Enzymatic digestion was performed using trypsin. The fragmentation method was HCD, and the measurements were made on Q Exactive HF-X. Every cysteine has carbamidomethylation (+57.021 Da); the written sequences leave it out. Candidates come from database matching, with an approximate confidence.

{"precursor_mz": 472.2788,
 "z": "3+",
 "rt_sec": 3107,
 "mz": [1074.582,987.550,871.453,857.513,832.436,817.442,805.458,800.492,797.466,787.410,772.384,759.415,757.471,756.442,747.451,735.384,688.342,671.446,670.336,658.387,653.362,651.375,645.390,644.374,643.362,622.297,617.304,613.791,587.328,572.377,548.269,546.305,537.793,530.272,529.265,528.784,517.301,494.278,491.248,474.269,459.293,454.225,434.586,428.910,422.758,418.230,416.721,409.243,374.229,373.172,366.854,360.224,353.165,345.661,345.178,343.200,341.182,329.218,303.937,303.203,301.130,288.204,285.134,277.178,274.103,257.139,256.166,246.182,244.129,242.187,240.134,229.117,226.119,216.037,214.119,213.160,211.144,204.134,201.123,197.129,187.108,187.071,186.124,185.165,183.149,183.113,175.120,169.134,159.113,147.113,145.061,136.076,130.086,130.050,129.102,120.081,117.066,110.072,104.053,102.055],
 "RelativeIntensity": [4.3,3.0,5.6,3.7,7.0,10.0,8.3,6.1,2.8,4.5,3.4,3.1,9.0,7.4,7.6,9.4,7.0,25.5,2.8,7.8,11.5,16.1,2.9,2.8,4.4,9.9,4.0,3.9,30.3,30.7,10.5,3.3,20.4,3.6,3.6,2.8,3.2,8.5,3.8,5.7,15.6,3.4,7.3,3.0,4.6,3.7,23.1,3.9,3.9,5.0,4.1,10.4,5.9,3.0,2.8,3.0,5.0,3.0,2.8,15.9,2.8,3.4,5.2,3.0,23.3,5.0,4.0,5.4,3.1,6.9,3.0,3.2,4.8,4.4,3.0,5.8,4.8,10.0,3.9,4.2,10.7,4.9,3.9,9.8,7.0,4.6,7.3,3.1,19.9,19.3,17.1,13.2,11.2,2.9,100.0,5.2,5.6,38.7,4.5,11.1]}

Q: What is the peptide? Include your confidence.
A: IKVSGLGDKVDVGK - 99%

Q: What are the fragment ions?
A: y1-H2O = 129.102, y1-NH3 = 130.086, y1 = 147.113, y2-H2O = 186.124, y2-NH3 = 187.108, y2 = 204.134, int. VSG-H2O = 226.119, b2 = 242.187, int. VSG = 244.129, y3 = 303.203, int. DKV = 343.200, y4 = 418.230, y13^3 = 434.586, y10^2 = 494.278, y5 = 517.301, y11-H2O^2 = 528.784, y11^2 = 537.793, y12^2 = 587.328, y6 = 645.390, y13^2 = 651.375, y8 = 817.442, y10 = 987.550, y11 = 1074.582
Further peaks fit a co-eluting peptide: SGEVLVNVK/2 at m/z 472.77, with b2 = 145.061, y2 = 246.182, b3 = 274.103, y3 = 360.224, b4 = 373.172, y4 = 459.293, y5 = 572.377, y6 = 671.446, y7 = 800.492, y8 = 857.513